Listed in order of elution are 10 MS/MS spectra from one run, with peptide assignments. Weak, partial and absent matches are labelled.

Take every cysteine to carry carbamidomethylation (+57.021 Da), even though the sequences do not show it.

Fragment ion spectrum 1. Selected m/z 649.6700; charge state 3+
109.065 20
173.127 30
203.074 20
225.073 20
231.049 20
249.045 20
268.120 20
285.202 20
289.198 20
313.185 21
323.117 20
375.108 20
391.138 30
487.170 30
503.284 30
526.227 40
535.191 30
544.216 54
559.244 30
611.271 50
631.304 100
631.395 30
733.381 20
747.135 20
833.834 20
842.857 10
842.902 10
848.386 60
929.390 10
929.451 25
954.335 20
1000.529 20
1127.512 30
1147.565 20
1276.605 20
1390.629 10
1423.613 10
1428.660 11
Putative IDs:
#1 SILPLFEAEVDTENELK	probable, 90%
Error: -0.1 ppm | Intensity explained: 23% | Order not fixed by the main ion series: S1-F6, A8-E9, T12-E13, N14-K17
Fragment assignments: a2 (173.127), y4 (503.284), y6 (733.381), y7 (848.386), y8-H2O (929.451), b9 (1000.529), y10 (1147.565), y11 (1276.605)

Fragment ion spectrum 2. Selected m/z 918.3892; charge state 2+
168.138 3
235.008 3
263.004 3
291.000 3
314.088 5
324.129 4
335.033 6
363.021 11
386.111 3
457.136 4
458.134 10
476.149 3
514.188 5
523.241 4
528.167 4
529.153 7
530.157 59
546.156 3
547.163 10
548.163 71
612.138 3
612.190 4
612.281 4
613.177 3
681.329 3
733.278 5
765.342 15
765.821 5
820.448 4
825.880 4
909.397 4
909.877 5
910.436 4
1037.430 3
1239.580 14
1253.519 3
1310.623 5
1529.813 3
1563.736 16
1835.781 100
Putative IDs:
#1 SSS[+79.9663]PSASELQTSANFDK	likely, 75%
#2 SSSPS[+79.9663]ASELQTSANFDK	unlikely, 5%
The doubt is over which residue is modified.
Fragment assignments (top candidate): y4 (523.241), y6 (681.329), y7-NH3 (765.342), y16-H3PO4(2+) (825.880), p-H2O(2+) (909.397), p-NH3(2+) (909.877), y8 (910.436), y11 (1239.580), y12 (1310.623), y15-H3PO4 (1563.736), p (1835.781)

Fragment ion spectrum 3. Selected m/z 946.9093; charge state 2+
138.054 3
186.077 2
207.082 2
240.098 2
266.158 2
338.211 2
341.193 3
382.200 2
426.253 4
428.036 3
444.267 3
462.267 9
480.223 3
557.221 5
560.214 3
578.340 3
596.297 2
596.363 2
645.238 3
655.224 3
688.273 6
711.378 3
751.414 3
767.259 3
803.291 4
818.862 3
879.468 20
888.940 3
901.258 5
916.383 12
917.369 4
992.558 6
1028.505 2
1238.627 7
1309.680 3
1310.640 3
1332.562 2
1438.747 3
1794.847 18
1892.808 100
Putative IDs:
#1 T[+79.9663]GSEEAMDIPADQALHK	likely, 65%
#2 TGS[+79.9663]EEAMDIPADQALHK	unlikely, 25%
The doubt is over which residue is modified.
Fragment assignments (top candidate): b6-H3PO4 (557.221), y5 (596.363), b7-H3PO4 (688.273), y6 (711.378), b8-H3PO4 (803.291), y8 (879.468), b8 (901.258), b9-H3PO4 (916.383), y9 (992.558), y11 (1238.627), y12 (1309.680), p (1892.808)

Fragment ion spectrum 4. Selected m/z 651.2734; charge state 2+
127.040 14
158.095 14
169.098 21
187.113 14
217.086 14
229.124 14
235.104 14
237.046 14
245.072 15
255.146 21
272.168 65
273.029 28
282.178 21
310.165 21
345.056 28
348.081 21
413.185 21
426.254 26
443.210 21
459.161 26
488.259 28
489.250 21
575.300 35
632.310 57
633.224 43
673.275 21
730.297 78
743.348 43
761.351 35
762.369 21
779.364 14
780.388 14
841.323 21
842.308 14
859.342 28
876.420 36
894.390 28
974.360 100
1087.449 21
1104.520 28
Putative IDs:
#1 VDLDEGSFS[+79.9663]PR	confident, 98%
Error: -1.1 ppm | Intensity explained: 50% | Order not fixed by the main ion series: V1-D2, S7-S9, P10-R11
Fragment assignments: y1-NH3 (158.095), y2-NH3 (255.146), y2 (272.168), b4 (443.210), y4-H3PO4 (488.259), y5-H3PO4 (575.300), y6-H3PO4 (632.310), y5 (673.275), y6 (730.297), y7-H3PO4 (761.351), y7-H2O (841.323), y7-NH3 (842.308), y7 (859.342), y8 (974.360), y9 (1087.449)

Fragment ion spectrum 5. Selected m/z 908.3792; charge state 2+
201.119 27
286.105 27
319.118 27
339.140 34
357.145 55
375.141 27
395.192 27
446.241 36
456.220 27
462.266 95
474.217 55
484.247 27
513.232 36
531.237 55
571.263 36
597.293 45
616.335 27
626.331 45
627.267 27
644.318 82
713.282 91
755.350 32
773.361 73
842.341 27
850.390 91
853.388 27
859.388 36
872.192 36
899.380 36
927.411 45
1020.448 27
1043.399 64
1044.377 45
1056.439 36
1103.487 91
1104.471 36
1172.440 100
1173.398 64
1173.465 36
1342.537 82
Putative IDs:
#1 SESAVGIESNEPSETS[+79.9663]L	possible, 45%
#2 SESAVGIESNEPSET[+79.9663]SL	unlikely, 25%
#3 SESAVGIESNEPS[+79.9663]ETSL	unlikely, 20%
The doubt is over which residue is modified.
Fragment assignments (top candidate): b3-H2O (286.105), b4-H2O (357.145), b5 (474.217), b6-H2O (513.232), b6 (531.237), b7 (644.318), y6 (713.282), b8-H2O (755.350), b8 (773.361), p-H3PO4(2+) (859.388), p-H2O(2+) (899.380), y9 (1043.399), b11 (1103.487), y10 (1172.440), y12 (1342.537)

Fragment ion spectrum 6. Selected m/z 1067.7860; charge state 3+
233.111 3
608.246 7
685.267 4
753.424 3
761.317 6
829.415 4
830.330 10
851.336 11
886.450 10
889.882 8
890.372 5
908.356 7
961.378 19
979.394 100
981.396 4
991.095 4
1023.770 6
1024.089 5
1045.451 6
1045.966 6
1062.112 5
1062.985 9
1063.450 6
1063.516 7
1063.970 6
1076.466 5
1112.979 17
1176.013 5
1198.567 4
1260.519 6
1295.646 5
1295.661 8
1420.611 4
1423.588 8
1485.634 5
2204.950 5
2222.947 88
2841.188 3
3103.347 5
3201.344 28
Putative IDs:
#1 MYQGGAGGEGAPPSYGGSDS[+79.9663]PPSGAGPKIEEVD	likely, 80%
#2 MYQGGAGGEGAPPSYGGS[+79.9663]DSPPSGAGPKIEEVD	unlikely, 10%
The doubt is over which residue is modified.
Fragment assignments (top candidate): y2 (233.111), b6 (608.246), y7 (829.415), b9 (851.336), y8 (886.450), y18(2+) (889.882), b10 (908.356), b11-H2O (961.378), b11 (979.394), p-NH3(3+) (1062.112), y22-H3PO4(2+) (1062.985), y21(2+) (1063.450), b12 (1076.466), y24(2+) (1176.013), b14 (1260.519), y13 (1295.646), b30(2+) (1420.611), b15 (1423.588), y22-H2O (2204.950), y22 (2222.947), p (3201.344)

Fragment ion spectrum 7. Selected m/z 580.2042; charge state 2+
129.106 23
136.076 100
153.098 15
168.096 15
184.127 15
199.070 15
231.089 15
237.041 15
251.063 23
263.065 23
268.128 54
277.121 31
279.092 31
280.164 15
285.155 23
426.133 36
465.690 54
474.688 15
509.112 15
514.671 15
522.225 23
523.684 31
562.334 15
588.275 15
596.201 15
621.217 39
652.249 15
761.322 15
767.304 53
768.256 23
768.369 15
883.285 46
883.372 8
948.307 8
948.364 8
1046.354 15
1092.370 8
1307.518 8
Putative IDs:
#1 [+42.0106]-AYDM[+15.9949]GY[+79.9663]SSK	possible, 50%
#2 [+42.0106]-AYDM[+15.9949]GYSS[+79.9663]K	unlikely, 35%
#3 [+42.0106]-AYDM[+15.9949]GYS[+79.9663]SK	unlikely, 15%
The doubt is over which residue is modified.
Fragment assignments (top candidate): Y immonium (136.076), b2 (277.121), internal YDM[+15.9949] (426.133), y8-H2O(2+) (514.671), y8(2+) (523.684), b5 (596.201), y5 (621.217), y6 (768.256), y7 (883.285), y8 (1046.354)

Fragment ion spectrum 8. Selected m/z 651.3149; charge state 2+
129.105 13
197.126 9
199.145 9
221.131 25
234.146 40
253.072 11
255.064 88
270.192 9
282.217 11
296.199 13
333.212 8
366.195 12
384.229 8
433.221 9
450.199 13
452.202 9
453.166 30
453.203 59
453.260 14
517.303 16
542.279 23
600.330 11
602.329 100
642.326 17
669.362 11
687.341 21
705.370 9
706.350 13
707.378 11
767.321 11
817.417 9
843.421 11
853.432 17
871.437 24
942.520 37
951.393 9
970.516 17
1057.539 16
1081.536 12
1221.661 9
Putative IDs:
#1 RLNS[+79.9663]FSPSVSK	probable, 95%
#2 RLNSFS[+79.9663]PSVSK	unlikely, 5%
The doubt is over which residue is modified.
Error: -1.9 ppm | Intensity explained: 35% | Order not fixed by the main ion series: R1-L2, S4-S6, P7-S8, S10-K11
Fragment assignments (top candidate): y2 (234.146), b2 (270.192), y3 (333.212), b3 (384.229), b4-H3PO4 (453.260), y5 (517.303), b5-H3PO4 (600.330), p-H3PO4(2+) (602.329), b6-H2O (767.321), b8-H3PO4 (871.437), b8-H2O (951.393), b9-H3PO4 (970.516), b10-H3PO4 (1057.539)

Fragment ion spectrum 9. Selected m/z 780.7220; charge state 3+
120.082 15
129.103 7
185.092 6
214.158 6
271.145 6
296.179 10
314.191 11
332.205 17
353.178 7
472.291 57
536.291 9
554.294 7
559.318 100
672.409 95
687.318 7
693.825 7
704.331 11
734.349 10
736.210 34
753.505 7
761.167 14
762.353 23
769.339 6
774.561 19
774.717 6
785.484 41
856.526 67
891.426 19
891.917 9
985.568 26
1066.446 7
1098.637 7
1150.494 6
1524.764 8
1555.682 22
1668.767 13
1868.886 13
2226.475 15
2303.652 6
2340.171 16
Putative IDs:
#1 QLETVKSS[+79.9663]ECLEALLSPSIR	unlikely, 35%
#2 QLETVKS[+79.9663]SECLEALLSPSIR	unlikely, 30%
#3 QLET[+79.9663]VKSSECLEALLSPSIR	unlikely, 25%
The doubt is over which residue is modified.
Fragment assignments (top candidate): internal SP (185.092), a2 (214.158), b3-H2O (353.178), y4 (472.291), y5 (559.318), y6 (672.409), b12-H3PO4(2+) (693.825), b13-H2O(2+) (769.339), p-H2O(3+) (774.717), y7 (785.484), y8 (856.526), b15(2+) (891.426), y9 (985.568), y10 (1098.637), b13 (1555.682), b14 (1668.767), b16 (1868.886), p (2340.171)

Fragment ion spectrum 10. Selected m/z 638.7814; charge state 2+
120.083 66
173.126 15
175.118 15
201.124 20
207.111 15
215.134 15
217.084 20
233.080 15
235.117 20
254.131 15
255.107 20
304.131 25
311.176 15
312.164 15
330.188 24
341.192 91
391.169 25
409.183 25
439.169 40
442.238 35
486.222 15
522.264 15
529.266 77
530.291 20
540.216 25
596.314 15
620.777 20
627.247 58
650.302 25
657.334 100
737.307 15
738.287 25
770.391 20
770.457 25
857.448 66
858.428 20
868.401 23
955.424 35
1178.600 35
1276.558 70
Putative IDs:
#1 SSFSLQSTPS[+79.9663]R	confident, 98%
Error: -1.1 ppm | Intensity explained: 66% | Order not fixed by the main ion series: S1-F3, L5-Q6, P9-S10
Fragment assignments: F immonium (120.083), internal SL-CO (173.126), y1 (175.118), internal SL (201.124), b3-H2O (304.131), y3-H3PO4 (341.192), y3 (439.169), y4-H3PO4 (442.238), y5-H3PO4 (529.266), y4 (540.216), y5 (627.247), b6 (650.302), y6-H3PO4 (657.334), y6-NH3 (738.287), y8-H3PO4 (857.448), y7 (868.401), y8 (955.424), p (1276.558)

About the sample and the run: Phosphopeptide analysis by LC-MS/MS on a TripleTOF 5600; identification with Mascot and label-free quantification with Skyline. The sample: organism: Physcomitrella patens. The peptides result from digestion with trypsin. Acquired on TripleTOF 5600.